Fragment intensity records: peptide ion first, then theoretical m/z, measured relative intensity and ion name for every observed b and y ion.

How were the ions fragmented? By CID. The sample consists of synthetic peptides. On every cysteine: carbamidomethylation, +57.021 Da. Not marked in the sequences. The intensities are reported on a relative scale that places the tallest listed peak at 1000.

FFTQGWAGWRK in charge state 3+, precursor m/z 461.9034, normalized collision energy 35
273.661|20 (y4++)
295.144|180 (b2+)
309.180|10 (y5++)
396.192|20 (b3+)
402.219|10 (y6++)
430.730|100 (y7++)
494.759|50 (y8++)
545.283|1000 (y9++)
546.315|530 (y4+)
617.352|20 (y5+)
619.299|170 (b10++)

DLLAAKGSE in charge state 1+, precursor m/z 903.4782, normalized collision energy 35
342.202|280 (b3+)
413.239|420 (b4+)
420.209|580 (y4+)
484.277|1000 (b5+)
491.246|510 (y5+)
562.283|370 (y6+)
612.372|160 (b6+)
669.393|700 (b7+)
675.367|220 (y7+)
756.425|910 (b8+)
788.451|640 (y8+)

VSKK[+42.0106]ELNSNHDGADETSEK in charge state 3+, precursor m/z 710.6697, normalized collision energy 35
276.155|32 (y2+)
297.142|32 (y5++)
307.679|43 (b5++)
315.203|64 (b3+)
363.187|96 (y3+)
364.221|11 (b6++)
464.235|192 (y4+)
464.759|43 (b8++)
485.308|149 (b4+)
544.728|245 (y10++)
590.309|245 (b10++)
593.278|245 (y5+)
601.750|202 (y11++)
614.351|138 (b5+)
645.266|223 (y12++)
647.823|532 (b11++)
676.334|85 (b12++)
702.287|883 (y13++)
727.435|85 (b6+)
758.829|319 (y14++)
769.366|223 (b14++)
779.342|21 (y7+)
823.350|436 (y15++)
833.887|85 (b15++)
836.363|500 (y8+)
841.478|43 (b7+)
908.403|1000 (y16++)
928.510|74 (b8+)
951.390|415 (y9+)
972.451|234 (y17++)
992.448|202 (b18++)
1015.967|64 (y18++)
1042.553|117 (b9+)
1088.449|64 (y10+)
1289.524|11 (y12+)
1294.639|21 (b11+)